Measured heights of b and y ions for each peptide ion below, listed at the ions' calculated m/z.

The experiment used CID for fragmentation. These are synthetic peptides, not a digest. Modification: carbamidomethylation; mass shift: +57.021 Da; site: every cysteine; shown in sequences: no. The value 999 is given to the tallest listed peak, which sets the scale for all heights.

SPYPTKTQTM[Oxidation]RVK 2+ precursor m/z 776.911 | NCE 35
246.181 4 y2
348.155 61 b3
402.282 21 y3
440.239 5 y7++
445.208 3 b4
504.287 9 y8++
546.256 26 b5
549.318 24 y4
554.811 10 y9++
603.337 999 y10++
650.365 49 y5
654.324 151 b11++
674.351 78 b6
684.869 502 y11++
703.858 332 b12++
733.395 87 y12++
879.472 195 y7
903.457 32 b8
1004.505 12 b9
1007.567 76 y8
1108.614 50 y9
1151.540 16 b10
1205.667 289 y10
1368.730 24 y11

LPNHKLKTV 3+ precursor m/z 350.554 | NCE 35
110.071 2 Imm-H
118.086 3 y1
174.118 1 y3++
211.144 9 b2
219.134 9 y2
230.660 1 y4++
231.627 3 b4++
294.708 17 y5++
295.674 19 b5++
325.187 2 b3
347.229 1 y3
363.237 11 y6++
416.264 30 b7++
420.259 57 y7++
460.313 161 y4
462.246 7 b4
468.785 999 y8++
588.408 5 y5
590.341 3 b5
703.425 1 b6
725.467 6 y6
839.510 1 y7

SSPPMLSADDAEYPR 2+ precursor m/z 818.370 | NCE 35
272.124 8 b3
272.172 8 y2
369.177 1 b4
433.188 1 y7++
435.235 19 y3
468.707 1 y8++
500.217 6 b5
564.278 7 y4
568.765 1 y10++
613.301 29 b6
635.315 11 y5
700.333 10 b7
731.338 999 y13++
750.342 11 y6
771.371 7 b8
774.854 9 y14++
865.369 15 y7
886.398 6 b9
936.406 24 y8
1001.424 6 b10
1023.438 62 y9
1072.462 5 b11
1136.522 18 y10
1201.504 19 b12
1267.562 3 y11
1364.568 37 b13
1364.615 37 y12
1461.620 4 b14
1461.668 4 y13

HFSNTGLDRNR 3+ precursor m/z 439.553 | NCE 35
143.071 1 b2++
145.085 1 y2++
175.119 15 y1
223.135 69 y3++
243.608 1 b4++
280.649 4 y4++
285.135 171 b2
289.162 15 y2
294.132 2 b5++
322.643 2 b6++
337.191 3 y5++
365.701 7 y6++
372.167 4 b3
379.185 2 b7++
416.225 11 y7++
445.263 26 y3
473.247 31 y8++
486.210 9 b4
514.749 7 b9++
516.763 719 y9++
560.290 7 y4
571.771 19 b10++
587.257 3 b5
590.297 999 y10++
644.279 16 b6
673.374 1 y5
730.395 1 y6
757.363 2 b7
831.443 1 y7
872.390 22 b8
945.486 1 y8
1032.518 1 y9

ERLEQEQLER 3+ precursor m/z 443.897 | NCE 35
143.579 1 b2++
152.584 4 y2++
175.119 199 y1
200.121 28 b3++
209.126 56 y3++
264.642 109 b4++
273.156 148 y4++
286.151 62 b2
304.162 405 y2
328.672 154 b5++
337.677 115 y5++
393.193 453 b6++
399.235 93 b3
401.706 168 y6++
417.246 999 y3
457.222 300 b7++
466.228 29 y7++
513.764 309 b8++
522.770 47 y8++
528.278 231 b4
545.304 672 y4
600.820 71 y9++
656.336 183 b5
674.347 232 y5
785.379 68 b6
802.405 18 y6
913.437 24 b7
931.448 2 y7

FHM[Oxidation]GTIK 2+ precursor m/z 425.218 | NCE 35
147.113 112 y1
245.099 68 b4++
260.197 43 y2
283.154 4 y5++
285.135 961 b2
295.623 8 b5++
351.684 999 y6++
361.245 28 y3
418.266 162 y4
432.170 44 b3
489.191 12 b4
565.301 990 y5
590.239 70 b5
702.360 98 y6
703.323 219 b6

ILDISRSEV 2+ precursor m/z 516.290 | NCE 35
227.175 298 b2
247.129 7 y2
289.151 3 y5++
334.161 20 y3
342.202 203 b3
349.713 4 b6++
393.229 18 b7++
403.206 9 y7++
455.286 83 b4
457.751 358 b8++
459.748 39 y8++
490.262 70 y4
542.318 23 b5
577.294 325 y5
690.378 153 y6
698.420 54 b6
785.452 43 b7
805.405 999 y7
914.494 126 b8
918.489 56 y8

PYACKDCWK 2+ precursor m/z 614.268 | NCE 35
261.123 246 b2
332.160 144 b3
333.192 86 y2
368.676 3 y5++
448.691 50 y6++
484.210 258 y7++
492.191 111 b4
493.223 428 y3
541.215 57 b8++
565.742 652 y8++
608.250 183 y4
620.286 37 b5
735.313 234 b6
736.345 287 y5
895.344 80 b7
896.375 373 y6
967.412 999 y7
1081.423 183 b8
1130.476 127 y8

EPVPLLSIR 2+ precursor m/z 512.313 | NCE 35
175.119 62 y1
227.103 6 b2
288.203 118 y2
301.205 1 y5++
326.171 26 b3
349.732 999 y6++
375.235 676 y3
399.266 198 y7++
423.224 4 b4
488.319 393 y4
536.308 1 b5
601.403 36 y5
649.392 8 b6
698.456 728 y6
736.424 1 b7
797.524 16 y7
894.577 2 y8

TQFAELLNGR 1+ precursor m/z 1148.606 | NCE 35
346.183 32 y3
377.182 40 b3
448.219 24 b4
459.267 175 y4
572.352 999 y5
577.262 65 b5
690.346 171 b6
701.394 78 y6
772.431 134 y7
803.430 127 b7
917.473 33 b8
919.500 215 y8
974.494 106 b9
1047.558 104 y9

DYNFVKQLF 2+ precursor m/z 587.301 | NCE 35
166.086 53 y1
279.098 319 b2
279.170 319 y2
384.190 8 b6++
391.234 36 y6++
393.140 89 b3
407.229 54 y3
448.219 147 b7++
448.255 147 y7++
504.761 447 b8++
535.324 413 y4
540.209 373 b4
634.392 553 y5
639.277 342 b5
767.372 26 b6
781.461 187 y6
895.431 767 b7
895.504 767 y7
1008.515 999 b8